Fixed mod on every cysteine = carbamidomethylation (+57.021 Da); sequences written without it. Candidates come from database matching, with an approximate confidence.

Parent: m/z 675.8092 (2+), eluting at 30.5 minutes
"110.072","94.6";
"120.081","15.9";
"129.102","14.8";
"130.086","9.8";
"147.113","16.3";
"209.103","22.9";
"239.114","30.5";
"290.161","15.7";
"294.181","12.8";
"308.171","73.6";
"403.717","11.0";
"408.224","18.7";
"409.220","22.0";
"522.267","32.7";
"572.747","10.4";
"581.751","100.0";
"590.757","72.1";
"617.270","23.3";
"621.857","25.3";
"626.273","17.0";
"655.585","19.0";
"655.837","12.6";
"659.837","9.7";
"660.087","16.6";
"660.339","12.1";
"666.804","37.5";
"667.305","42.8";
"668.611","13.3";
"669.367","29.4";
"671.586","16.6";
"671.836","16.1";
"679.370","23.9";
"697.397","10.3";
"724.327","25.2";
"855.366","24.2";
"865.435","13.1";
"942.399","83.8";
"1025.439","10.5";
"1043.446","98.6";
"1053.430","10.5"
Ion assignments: 147.113 [y1] | 294.181 [y2] | 408.224 [y4] | 522.267 [y5] | 724.327 [y7] | 855.366 [y8] | 942.399 [y9] | 1043.446 [y10] | 590.757 [y11²⁺] | 626.273 [y12²⁺] | 308.171 [b3] | 409.220 [b4] | 129.102 [y1-H2O] | 130.086 [y1-NH3] | 1025.439 [y10-H2O] | 581.751 [y11-H2O²⁺] | 617.270 [y12-H2O²⁺] | 290.161 [b3-H2O] | 666.804 [precursor-H2O²⁺] | 209.103 [int AH] | 239.114 [int HT] | 110.072 [H immonium] | 120.081 [F immonium] | 667.305 [precursor-H2O²⁺ 13C]
Best hit: VAHTSMSDNGGFK
Reliability: very strong
Matched intensity: 79% | Bond coverage: 10 of 12 | Protein: U5 small nuclear ribonucleoprotein TSSC4 (TSSC4, Q9Y5U2)

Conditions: Organism(s): Homo sapiens. The fragmentation method was HCD.